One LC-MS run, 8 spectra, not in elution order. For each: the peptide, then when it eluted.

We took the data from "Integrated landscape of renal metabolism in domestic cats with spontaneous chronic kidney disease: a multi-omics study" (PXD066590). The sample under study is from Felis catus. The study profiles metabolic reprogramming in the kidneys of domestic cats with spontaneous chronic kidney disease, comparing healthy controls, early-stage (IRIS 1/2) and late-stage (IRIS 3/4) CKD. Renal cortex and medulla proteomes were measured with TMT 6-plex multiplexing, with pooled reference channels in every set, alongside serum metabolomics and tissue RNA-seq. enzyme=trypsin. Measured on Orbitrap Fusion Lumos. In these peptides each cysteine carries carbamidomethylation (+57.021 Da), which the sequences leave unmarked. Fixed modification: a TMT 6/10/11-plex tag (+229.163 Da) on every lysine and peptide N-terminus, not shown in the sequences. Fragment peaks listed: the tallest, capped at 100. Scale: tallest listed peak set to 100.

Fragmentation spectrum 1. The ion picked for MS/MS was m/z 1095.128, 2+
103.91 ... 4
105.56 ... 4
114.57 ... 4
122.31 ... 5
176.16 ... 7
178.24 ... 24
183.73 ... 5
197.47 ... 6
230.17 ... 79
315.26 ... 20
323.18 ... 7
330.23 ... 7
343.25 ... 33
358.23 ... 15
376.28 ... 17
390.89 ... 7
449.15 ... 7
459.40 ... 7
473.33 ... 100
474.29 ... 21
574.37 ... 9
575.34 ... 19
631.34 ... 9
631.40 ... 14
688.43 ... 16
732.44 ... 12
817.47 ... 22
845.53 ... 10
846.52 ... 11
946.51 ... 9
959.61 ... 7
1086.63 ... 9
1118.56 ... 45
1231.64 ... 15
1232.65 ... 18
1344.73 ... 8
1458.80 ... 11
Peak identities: 376.28 (y1), 473.33 (y2), 574.37 (y3), 631.40 (y4), 732.44 (y5), 845.53 (y6), 343.25 (b1), 474.29 (b2), 575.34 (b3), 688.43 (b4), 817.47 (b5), 946.51 (b6), 1118.56 (b8), 1231.64 (b9), 1344.73 (b10), 315.26 (a1), 230.17 (whole tag), 1232.65 (b9 isotope)
Possible sequences:
  IMTLEEGDIILTGTPK | 0.99
tR = 147.9 min

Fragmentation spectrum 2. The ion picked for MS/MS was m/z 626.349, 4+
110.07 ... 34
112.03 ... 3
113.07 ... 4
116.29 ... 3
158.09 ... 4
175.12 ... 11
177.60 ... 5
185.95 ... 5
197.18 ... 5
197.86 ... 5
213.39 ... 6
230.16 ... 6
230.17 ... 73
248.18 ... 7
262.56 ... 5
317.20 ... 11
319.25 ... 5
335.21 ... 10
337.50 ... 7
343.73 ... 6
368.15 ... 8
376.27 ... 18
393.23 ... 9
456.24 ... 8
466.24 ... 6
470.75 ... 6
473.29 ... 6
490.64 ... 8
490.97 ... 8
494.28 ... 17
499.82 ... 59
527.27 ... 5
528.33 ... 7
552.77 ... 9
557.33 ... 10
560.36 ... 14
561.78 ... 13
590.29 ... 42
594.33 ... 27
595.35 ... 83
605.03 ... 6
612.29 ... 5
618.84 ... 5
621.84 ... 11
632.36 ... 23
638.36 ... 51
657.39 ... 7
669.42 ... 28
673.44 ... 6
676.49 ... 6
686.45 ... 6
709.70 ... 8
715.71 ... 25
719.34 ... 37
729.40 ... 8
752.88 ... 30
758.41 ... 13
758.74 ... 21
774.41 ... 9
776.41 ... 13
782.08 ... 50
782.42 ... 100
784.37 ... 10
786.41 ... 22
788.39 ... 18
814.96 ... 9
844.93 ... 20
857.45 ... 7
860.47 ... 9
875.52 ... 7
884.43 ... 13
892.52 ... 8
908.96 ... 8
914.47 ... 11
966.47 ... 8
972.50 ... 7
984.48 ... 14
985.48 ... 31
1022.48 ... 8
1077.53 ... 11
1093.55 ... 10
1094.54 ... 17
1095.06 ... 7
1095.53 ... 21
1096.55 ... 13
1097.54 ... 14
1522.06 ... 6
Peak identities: 376.27 (y1), 686.45 (y4), 343.73 (y4 2+), 499.82 (y7 2+), 557.33 (y8 2+), 490.97 (y9 3+), 892.52 (y12 2+), 595.35 (y12 3+), 638.36 (y13 3+), 729.40 (y16 3+), 317.20 (b1), 590.29 (b4), 719.34 (b5), 752.88 (b10 2+), 788.39 (b11 2+), 844.93 (b12 2+), 908.96 (b13 2+), 709.70 (b16 3+), 669.42 (y4-NH3), 335.21 (y4-NH3 2+), 621.84 (p-H2O 4+), 786.41 (PSEKD internal), 857.45 (PSEKDA internal), 230.17 (whole tag)
Possible sequences:
  SSADEPSEKDALQPGRK | 0.99
tR = 27.6 min

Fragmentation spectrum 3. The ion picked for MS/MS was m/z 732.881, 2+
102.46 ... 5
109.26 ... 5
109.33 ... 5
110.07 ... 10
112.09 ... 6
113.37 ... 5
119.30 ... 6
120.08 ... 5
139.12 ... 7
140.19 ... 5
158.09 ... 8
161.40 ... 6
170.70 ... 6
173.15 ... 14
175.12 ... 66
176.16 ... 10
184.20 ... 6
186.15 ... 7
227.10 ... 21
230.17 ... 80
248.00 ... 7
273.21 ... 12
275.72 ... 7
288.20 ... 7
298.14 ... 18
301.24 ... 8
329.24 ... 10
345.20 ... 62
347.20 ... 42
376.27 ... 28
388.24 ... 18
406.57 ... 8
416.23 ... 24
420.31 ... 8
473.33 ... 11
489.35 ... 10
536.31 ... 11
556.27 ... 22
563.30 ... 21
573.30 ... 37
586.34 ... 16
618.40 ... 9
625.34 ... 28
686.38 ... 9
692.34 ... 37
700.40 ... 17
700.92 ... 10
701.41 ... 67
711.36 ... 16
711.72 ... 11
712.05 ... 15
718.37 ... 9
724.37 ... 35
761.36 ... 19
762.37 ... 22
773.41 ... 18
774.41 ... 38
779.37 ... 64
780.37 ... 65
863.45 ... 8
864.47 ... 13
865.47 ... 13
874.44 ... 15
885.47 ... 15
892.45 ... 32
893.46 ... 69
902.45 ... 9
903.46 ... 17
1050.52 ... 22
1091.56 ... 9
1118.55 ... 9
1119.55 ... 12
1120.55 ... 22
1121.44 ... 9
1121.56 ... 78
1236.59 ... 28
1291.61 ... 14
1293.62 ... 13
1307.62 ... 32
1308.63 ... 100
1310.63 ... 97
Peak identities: 175.12 (y1), 347.20 (y3), 573.30 (y5), 686.38 (y6), 773.41 (y7), 902.45 (y8), 1120.55 (y10), 345.20 (b1), 416.23 (b2), 563.30 (b3), 692.34 (b4), 779.37 (b5), 892.45 (b6), 1118.55 (b8), 158.09 (y1-NH3), 556.27 (y5-NH3), 761.36 (b5-H2O), 874.44 (b6-H2O), 388.24 (a2), 298.14 (PEA internal), 112.09 (Imm-R-NH3), 120.08 (Imm-F), 230.17 (whole tag)
Possible sequences:
  DAFESIPEATR | 0.99
tR = 72.4 min

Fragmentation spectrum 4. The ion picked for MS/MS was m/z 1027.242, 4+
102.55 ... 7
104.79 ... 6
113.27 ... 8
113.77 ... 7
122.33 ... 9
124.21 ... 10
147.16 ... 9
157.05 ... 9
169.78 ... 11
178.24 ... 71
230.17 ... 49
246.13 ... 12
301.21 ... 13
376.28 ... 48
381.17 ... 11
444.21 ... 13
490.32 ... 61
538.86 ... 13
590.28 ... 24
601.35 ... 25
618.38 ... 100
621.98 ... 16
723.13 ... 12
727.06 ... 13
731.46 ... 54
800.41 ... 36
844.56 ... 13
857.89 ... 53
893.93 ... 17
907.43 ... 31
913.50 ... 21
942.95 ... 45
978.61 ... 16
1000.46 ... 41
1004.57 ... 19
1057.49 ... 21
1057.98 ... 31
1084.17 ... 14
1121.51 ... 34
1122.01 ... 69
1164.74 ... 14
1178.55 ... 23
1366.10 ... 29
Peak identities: 376.28 (y1), 490.32 (y2), 618.38 (y3), 731.46 (y4), 844.56 (y5), 1004.57 (y6), 301.21 (b1), 590.28 (b3), 800.41 (b5), 913.50 (b6), 857.89 (b12 2+), 907.43 (b13 2+), 942.95 (b14 2+), 1000.46 (b15 2+), 1057.49 (b16 2+), 1121.51 (b17 2+), 601.35 (y3-NH3), 444.21 (QIDS internal), 230.17 (whole tag), 1057.98 (b16 2+ isotope), 1122.01 (b17 2+ isotope)
Possible sequences:
  ACEPIIQNFCHDVADNQIDSGDLMECLIQNK | 0.99
tR = 150.9 min

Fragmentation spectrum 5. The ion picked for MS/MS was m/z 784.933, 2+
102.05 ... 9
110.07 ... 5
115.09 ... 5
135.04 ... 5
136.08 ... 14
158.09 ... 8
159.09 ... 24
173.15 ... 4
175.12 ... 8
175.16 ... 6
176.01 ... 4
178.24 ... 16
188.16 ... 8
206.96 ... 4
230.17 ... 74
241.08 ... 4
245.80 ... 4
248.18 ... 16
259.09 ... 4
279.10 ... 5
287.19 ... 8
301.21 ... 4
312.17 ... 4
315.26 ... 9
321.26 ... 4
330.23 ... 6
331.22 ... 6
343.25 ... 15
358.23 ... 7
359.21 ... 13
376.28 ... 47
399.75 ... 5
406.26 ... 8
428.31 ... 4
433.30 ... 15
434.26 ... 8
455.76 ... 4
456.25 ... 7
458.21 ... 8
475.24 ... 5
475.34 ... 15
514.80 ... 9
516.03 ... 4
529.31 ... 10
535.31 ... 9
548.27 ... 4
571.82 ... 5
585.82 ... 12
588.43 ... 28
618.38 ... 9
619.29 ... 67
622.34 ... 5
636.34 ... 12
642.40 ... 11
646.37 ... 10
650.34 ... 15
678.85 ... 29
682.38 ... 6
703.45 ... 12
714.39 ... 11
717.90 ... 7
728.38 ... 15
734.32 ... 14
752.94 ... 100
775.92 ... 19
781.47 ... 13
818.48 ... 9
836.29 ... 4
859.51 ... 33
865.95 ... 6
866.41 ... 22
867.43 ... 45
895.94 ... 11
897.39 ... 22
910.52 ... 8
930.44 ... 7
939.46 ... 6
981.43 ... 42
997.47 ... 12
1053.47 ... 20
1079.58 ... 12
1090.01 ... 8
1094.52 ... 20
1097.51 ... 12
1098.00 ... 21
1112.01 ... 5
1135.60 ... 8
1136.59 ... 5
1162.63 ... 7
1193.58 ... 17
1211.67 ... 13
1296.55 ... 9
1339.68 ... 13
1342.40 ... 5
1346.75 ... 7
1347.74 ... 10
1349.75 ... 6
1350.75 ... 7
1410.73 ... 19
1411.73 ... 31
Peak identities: 376.28 (y1), 475.34 (y2), 588.43 (y3), 703.45 (y4), 818.48 (y5), 1135.60 (y8), 287.19 (b1), 434.26 (b2), 535.31 (b3), 622.34 (b4), 866.41 (b6), 981.43 (b7), 1094.52 (b8), 1193.58 (b9), 406.26 (a2), 775.92 (p-H2O 2+), 102.05 (Imm-E), 230.17 (whole tag)
Possible sequences:
  GFTSEDDLVK | 0.99
tR = 85.7 min

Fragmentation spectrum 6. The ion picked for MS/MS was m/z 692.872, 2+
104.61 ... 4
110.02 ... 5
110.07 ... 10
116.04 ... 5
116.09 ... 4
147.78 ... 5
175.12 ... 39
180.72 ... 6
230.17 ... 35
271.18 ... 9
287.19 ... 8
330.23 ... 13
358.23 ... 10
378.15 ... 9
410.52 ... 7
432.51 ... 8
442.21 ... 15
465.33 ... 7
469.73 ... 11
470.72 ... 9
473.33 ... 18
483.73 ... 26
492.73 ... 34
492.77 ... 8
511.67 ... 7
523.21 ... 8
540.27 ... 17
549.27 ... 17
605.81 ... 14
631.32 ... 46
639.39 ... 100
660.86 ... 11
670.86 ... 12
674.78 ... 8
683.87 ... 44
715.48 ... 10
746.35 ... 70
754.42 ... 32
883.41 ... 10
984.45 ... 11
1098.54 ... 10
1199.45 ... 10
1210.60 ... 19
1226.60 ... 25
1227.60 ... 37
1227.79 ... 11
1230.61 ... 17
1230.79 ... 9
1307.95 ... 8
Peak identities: 175.12 (y1), 639.39 (y5), 754.42 (y6), 1098.54 (y10), 287.19 (b1), 358.23 (b2), 631.32 (b5), 746.35 (b6), 883.41 (b7), 442.21 (b7 2+), 984.45 (b8), 492.73 (b8 2+), 549.27 (b9 2+), 605.81 (b10 2+), 271.18 (y2-NH3), 483.73 (b8-H2O 2+), 540.27 (b9-H2O 2+), 330.23 (a2), 683.87 (p-H2O 2+), 110.07 (Imm-H), 230.17 (whole tag)
Possible sequences:
  GAGTDDHTLIR | 0.99
tR = 23.9 min

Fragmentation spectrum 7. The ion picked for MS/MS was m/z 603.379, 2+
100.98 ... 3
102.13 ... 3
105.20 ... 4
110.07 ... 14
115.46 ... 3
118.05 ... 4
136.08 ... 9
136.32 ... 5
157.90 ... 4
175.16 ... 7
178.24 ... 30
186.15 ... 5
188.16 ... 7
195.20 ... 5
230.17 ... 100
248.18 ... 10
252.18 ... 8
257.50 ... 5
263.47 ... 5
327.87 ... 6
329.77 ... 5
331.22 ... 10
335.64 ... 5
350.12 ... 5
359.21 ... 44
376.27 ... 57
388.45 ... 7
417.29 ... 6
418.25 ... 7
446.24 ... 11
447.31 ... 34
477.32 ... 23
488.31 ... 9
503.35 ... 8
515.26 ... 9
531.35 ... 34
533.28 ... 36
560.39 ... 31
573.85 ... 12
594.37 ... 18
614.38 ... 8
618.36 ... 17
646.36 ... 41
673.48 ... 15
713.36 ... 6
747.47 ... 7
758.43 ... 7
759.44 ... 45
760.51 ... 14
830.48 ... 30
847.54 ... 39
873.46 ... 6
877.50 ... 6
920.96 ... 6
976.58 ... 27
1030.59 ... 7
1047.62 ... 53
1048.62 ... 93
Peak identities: 376.27 (y1), 447.31 (y2), 560.39 (y3), 673.48 (y4), 760.51 (y5), 847.54 (y6), 359.21 (b1), 446.24 (b2), 533.28 (b3), 646.36 (b4), 759.44 (b5), 830.48 (b6), 515.26 (b3-H2O), 331.22 (a1), 418.25 (a2), 618.36 (a4), 594.37 (p-H2O 2+), 230.17 (whole tag)
Possible sequences:
  ESSILAK | 0.99
tR = 48.6 min

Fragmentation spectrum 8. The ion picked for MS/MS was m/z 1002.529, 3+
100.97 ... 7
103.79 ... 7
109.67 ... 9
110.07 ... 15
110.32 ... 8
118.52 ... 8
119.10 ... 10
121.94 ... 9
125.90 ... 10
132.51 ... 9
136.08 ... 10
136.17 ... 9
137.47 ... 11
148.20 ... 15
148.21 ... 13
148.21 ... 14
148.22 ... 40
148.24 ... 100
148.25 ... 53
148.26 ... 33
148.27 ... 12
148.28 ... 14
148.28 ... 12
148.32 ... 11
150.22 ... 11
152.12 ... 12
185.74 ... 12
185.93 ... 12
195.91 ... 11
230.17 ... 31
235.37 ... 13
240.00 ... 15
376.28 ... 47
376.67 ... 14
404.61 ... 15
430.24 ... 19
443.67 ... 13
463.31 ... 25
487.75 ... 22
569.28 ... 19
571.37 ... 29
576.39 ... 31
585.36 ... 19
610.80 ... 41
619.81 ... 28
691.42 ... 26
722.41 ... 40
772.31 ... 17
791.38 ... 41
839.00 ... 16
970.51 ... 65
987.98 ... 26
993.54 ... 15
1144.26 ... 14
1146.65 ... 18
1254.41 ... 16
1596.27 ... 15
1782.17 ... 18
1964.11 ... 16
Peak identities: 376.28 (y1), 463.31 (y2), 576.39 (y3), 691.42 (y4), 1146.65 (y8), 585.36 (b3), 722.41 (b4), 430.24 (b5 2+), 487.75 (b6 2+), 569.28 (b7 2+), 619.81 (b8 2+), 987.98 (b14 2+), 610.80 (b8-H2O 2+), 791.38 (b11-H2O 2+), 110.07 (Imm-H), 136.08 (Imm-Y), 230.17 (whole tag)
Possible sequences:
  NLQHHDYTPYTFLDLNLDLSK | 0.99
tR = 140.3 min